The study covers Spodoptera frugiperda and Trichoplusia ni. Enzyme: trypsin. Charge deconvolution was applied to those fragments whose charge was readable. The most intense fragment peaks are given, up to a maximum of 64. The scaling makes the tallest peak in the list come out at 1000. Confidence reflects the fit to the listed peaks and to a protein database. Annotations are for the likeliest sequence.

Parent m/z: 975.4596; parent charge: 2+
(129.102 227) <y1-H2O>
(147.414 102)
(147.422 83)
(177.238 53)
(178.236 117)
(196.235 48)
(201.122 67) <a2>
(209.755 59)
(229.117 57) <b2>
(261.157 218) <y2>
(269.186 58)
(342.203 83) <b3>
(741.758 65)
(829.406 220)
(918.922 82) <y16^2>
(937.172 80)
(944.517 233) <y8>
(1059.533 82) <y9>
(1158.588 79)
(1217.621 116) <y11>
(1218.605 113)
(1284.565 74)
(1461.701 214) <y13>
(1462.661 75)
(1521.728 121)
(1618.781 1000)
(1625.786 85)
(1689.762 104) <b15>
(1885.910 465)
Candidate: LDLM(+15.99)DEGTDARDVLENK
Estimated confidence: 99%
Mods: oxidation on M4
Elemental formula: C79H132N22O33S
Calculated monoisotopic mass: 1948.9048 Da
Error: -0.1 ppm
Share of listed intensity explained: 34%
Backbone bonds with an ion: 8 of 16
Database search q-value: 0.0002
Order taken from the database: D5-E6, G7-T8, A10-E15, N16-K17